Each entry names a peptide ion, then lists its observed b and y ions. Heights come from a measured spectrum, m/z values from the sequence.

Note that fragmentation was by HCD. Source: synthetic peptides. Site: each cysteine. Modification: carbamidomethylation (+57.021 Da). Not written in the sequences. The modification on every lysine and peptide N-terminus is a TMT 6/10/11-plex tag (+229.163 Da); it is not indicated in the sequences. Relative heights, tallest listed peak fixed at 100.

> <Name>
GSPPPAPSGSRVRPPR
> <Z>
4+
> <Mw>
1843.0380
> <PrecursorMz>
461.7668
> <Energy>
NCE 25
175.1190: 3 <y1+>
369.2245: 4 <y3+>
370.2160: 41 <y10+++>
374.2237: 33 <b2+>
426.2459: 4 <y12+++>
458.5969: 5 <y13+++>
471.2765: 10 <b3+>
490.9478: 2 <y14+++>
492.6142: 2 <b13+++>
506.2939: 5 <y9++>
554.8203: 100 <y10++>
590.3389: 23 <y11++>
638.8653: 86 <y12++>
687.3917: 11 <y13++>
736.4191: 14 <b6+>

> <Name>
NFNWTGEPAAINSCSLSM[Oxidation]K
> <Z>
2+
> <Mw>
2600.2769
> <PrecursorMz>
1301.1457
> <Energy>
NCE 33
344.2131: 30 <b1+>
376.2757: 36 <y1+>
491.2816: 27 <b2+>
523.3112: 6 <y2+>
605.3245: 61 <b3+>
610.3431: 18 <y3+>
723.4272: 6 <y4+>
791.4038: 48 <b4+>
810.4592: 9 <y5+>
892.4515: 42 <b5+>
949.4730: 18 <b6+>
970.4899: 6 <y6+>
1057.5220: 6 <y7+>
1078.5155: 100 <b7+>
1171.5648: 18 <y8+>
1175.5682: 3 <b8+>
1246.6053: 15 <b9+>
1284.6489: 9 <y9+>
1317.6425: 12 <b10+>
1355.6860: 6 <y10+>
1430.7266: 9 <b11+>
1523.7759: 18 <y12+>

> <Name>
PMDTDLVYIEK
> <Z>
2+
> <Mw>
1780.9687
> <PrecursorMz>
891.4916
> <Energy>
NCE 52
327.2230: 8 <b1+>
376.2757: 37 <y1+>
458.2635: 26 <b2+>
505.3183: 14 <y2+>
573.2904: 73 <b3+>
618.4024: 4 <y3+>
674.3381: 9 <b4+>
781.4657: 2 <y4+>
789.3651: 100 <b5+>
902.4491: 10 <b6+>
1001.5175: 2 <b7+>

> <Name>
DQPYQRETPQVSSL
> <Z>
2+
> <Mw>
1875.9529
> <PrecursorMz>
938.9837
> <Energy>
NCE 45
132.1019: 7 <y1+>
219.1339: 11 <y2+>
306.1660: 2 <y3+>
345.1971: 100 <b1+>
473.2557: 61 <b2+>
570.3085: 9 <b3+>
573.7907: 3 <b7++>
624.3145: 2 <b8++>
630.3457: 3 <y6+>
672.8409: 1 <b9++>
733.3718: 18 <b4+>
736.8702: 6 <b10++>
860.4360: 3 <y8+>
861.4304: 10 <b5+>
1017.5315: 2 <b6+>
1404.7118: 3 <y12+>
1472.7332: 1 <b10+>
1532.7704: 2 <y13+>

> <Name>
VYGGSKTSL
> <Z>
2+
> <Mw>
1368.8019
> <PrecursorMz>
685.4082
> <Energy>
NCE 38
132.1019: 2 <y1+>
219.1339: 2 <y2+>
329.2386: 100 <b1+>
492.3019: 33 <b2+>
525.8210: 24 <b6++>
549.3234: 13 <b3+>
576.3448: 23 <b7++>
606.3448: 13 <b4+>
619.8609: 28 <b8++>
677.4395: 11 <y4+>
693.3769: 9 <b5+>
764.4716: 8 <y5+>
821.4930: 15 <y6+>
878.5145: 38 <y7+>
1041.5778: 75 <y8+>